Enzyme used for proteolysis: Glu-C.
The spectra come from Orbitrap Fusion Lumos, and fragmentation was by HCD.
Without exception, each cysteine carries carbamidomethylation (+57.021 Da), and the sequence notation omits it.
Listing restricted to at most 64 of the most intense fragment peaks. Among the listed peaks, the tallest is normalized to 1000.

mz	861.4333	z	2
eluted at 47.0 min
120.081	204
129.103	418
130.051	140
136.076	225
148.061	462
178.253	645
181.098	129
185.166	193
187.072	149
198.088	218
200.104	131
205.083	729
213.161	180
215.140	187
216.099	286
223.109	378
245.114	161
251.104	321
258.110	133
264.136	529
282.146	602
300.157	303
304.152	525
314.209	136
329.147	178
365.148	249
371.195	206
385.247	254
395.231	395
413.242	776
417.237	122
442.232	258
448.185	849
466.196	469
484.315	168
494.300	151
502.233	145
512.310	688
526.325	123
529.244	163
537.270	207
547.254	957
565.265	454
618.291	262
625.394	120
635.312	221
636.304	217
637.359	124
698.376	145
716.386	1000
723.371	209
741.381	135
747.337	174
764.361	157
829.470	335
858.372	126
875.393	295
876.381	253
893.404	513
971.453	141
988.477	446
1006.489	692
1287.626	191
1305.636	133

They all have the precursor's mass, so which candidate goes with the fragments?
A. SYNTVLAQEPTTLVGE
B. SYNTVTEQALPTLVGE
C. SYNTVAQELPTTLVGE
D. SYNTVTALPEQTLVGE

SYNTVAQELPTTLVGE, candidate C. The number of matched b and y ions is 11 for A, 9 for B, 15 for C and 9 for D.

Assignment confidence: 99%
Annotation:
* 130.051 = y1-18
* 136.076 = imm(Y)
* 148.061 = y1
* 185.166 = internal LV-28
* 187.072 = y2-18
* 198.088 = internal NT-18
* 200.104 = internal AQ
* 205.083 = y2
* 213.161 = internal LV
* 215.140 = internal TL
* 216.099 = internal NT
* 223.109 = a2
* 251.104 = b2
* 258.110 = internal QE
* 282.146 = internal PTT-18
* 300.157 = internal PTT
* 304.152 = y3
* 314.209 = internal TLV
* 329.147 = internal AQE
* 365.148 = b3
* 371.195 = internal QEL
* 413.242 = internal LPTT
* 417.237 = y4
* 442.232 = internal AQEL
* 448.185 = b4-18
* 466.196 = b4
* 512.310 = internal PTTLV
* 537.270 = a5
* 547.254 = b5-18
* 565.265 = b5
* 618.291 = b6-18
* 636.304 = b6
* 698.376 = y7-18
* 716.386 = y7
* 747.337 = b7-17
* 764.361 = b7
* 829.470 = y8
* 875.393 = b8-18
* 876.381 = b8-17
* 893.404 = b8
* 988.477 = b9-18
* 1006.489 = b9
* 1287.626 = b12-18
* 1305.636 = b12